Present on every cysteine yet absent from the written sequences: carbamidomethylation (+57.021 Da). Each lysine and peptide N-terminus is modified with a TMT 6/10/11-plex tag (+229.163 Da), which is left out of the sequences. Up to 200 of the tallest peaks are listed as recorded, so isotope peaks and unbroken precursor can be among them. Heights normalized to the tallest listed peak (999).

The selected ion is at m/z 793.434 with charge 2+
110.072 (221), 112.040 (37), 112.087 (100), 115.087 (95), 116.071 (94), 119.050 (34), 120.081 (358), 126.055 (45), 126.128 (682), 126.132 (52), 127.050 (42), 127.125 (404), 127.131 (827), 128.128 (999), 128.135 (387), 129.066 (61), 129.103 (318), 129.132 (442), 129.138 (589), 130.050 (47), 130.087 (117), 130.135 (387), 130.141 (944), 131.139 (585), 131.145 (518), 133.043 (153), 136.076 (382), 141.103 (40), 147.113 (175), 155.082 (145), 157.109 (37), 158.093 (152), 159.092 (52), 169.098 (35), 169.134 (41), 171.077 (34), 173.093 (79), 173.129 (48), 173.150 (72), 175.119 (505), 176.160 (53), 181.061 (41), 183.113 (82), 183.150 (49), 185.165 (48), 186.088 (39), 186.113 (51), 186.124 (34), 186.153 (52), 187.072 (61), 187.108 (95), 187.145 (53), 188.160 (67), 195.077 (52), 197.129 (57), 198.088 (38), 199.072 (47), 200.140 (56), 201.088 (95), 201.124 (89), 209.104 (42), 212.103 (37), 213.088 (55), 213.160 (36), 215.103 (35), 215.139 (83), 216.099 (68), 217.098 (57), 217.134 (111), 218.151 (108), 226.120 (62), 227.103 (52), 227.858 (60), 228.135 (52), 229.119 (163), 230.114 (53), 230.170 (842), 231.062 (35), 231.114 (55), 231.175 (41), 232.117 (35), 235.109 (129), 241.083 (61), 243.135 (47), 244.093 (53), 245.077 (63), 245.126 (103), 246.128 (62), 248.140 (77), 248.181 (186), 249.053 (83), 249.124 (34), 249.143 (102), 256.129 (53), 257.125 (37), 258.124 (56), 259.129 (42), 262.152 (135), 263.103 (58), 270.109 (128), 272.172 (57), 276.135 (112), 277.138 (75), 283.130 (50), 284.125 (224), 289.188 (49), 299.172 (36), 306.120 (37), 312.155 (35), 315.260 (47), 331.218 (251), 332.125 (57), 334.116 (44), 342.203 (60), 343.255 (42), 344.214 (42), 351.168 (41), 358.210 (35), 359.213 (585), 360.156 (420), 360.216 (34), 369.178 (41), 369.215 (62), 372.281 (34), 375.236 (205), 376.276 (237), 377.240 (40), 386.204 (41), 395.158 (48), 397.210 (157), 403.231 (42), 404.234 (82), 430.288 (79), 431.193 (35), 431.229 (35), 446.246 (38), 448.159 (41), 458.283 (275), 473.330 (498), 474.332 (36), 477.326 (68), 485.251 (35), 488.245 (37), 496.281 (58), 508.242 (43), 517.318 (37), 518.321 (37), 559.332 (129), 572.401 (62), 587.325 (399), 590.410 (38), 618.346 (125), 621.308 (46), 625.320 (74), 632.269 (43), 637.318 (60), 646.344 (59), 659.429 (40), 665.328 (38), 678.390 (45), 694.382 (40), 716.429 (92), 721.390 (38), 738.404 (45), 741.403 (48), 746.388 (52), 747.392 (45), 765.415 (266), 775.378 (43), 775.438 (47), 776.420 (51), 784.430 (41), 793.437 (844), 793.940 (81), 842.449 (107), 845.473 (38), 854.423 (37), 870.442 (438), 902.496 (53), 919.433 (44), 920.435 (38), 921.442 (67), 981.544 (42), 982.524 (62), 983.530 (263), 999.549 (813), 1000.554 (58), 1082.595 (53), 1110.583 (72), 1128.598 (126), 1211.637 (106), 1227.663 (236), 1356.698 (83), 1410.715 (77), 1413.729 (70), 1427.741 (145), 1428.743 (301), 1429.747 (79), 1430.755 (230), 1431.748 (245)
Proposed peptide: EVEPGEIVELSR
Confidence in the match: 99%
Competing matches: none
Elemental formula: C66[13C]4H117N16[15N]O24; Calculated mass: 1584.8562 Da; Explained intensity: 56%; Cleavages seen: 11 of 11; Neutral mass: 1584.853 Da
Fragment ions:
Imm-R-NH3 112.087
reporter 126.128
reporter 126.132
reporter 127.125
reporter 127.131
reporter 128.128
reporter 128.135
reporter 129.132
reporter 129.138
reporter 130.135
reporter 130.141
reporter 131.139
reporter 131.145
y1-H2O 157.109
y1-NH3 158.093
y1 175.119
cleaved tag 230.170
cleaved tag isotope 231.175
y2-NH3 245.126
y2 262.152
int(EPG) 284.125
a1 331.218
int(EIV) 342.203
y3-NH3 358.210
b1 359.213
b1 isotope 360.216
y3 375.236
int(PGEI) 397.210
a2 430.288
b2 458.283
int(PGEIV) 496.281
a3 559.332
b3 587.325
int(PGEIVE) 625.320
y6 716.429
b5 741.403
precursor-H2O^2 784.430
precursor^2 793.437
precursor^2 isotope 793.940
a6 842.449
y7 845.473
b6 870.442
y8 902.496
y9-H2O 981.544
y9-NH3 982.524
b7 983.530
y9 999.549
y9 isotope 1000.554
b8 1082.595
y10-H2O 1110.583
y10 1128.598
b9 1211.637
y11 1227.663

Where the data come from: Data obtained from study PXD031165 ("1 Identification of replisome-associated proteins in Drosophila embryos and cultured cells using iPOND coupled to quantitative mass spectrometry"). Biological source: Drosophila melanogaster. Sample details: extract: iPOND streptavidin pull-down of EdU-labelled nascent chromatin; multiplexed conditions: EdU pulse and thymidine chase replicates. The protease here was trypsin. Fragmentation method: HCD.